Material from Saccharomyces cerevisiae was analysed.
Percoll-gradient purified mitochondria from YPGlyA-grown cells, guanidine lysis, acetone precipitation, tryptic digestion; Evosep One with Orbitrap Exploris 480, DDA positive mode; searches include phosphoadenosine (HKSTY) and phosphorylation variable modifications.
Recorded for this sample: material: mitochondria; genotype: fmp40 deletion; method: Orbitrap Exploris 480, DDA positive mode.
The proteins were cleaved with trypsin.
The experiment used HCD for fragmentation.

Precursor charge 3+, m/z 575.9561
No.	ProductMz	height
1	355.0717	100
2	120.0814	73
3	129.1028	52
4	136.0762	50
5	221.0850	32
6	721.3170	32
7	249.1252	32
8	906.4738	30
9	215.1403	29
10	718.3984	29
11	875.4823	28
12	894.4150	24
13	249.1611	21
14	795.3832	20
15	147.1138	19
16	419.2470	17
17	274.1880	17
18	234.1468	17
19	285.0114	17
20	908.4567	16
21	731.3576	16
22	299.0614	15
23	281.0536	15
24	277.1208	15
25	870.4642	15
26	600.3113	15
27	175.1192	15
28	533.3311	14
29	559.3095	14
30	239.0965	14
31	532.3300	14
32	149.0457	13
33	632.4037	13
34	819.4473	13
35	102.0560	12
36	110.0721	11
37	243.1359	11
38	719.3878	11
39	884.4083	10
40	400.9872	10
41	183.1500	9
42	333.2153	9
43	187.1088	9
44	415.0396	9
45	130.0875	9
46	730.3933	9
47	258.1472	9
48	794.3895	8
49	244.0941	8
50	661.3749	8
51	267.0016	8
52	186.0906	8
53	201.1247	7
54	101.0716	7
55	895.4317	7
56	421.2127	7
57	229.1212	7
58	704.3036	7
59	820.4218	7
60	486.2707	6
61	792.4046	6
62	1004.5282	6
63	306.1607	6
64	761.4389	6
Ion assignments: 175.1192 is y1+ +R | 306.1607 is y2+ +M | 419.2470 is y3+ +I | 532.3300 is y4+ +I | 661.3749 is y5+ +E | 718.3984 is y6+ +G | 819.4473 is y7+ +T | 906.4738 is y8+ +S | 421.2127 is b3+ +KYE | 721.3170 is b6+ +GQD | 704.3036 is b6-NH3+ | 101.0716 is imm. Q | 102.0560 is imm. E | 136.0762 is imm. Y
Top candidate: KYEGQDVSTGEIIMR (prob. 99%)
Mods: none | Calculated mass: 1724.8403 Da | Precursor mass error: +3.6 ppm | Cleavages seen: 10 of 14 | Neutral mass: 1724.846 Da | Order not fixed by the main ion series: K1-E3, G4-D6
Looks chimeric with: FENEVSIVSK, 2+, precursor 576.30. Ions: 147.1138 is y1+ | 234.1468 is y2+ | 277.1208 is b2+ | 333.2153 is y3+ | 533.3311 is y5+ | 632.4037 is y6+ | 875.4823 is y8+ | 1004.5282 is y9+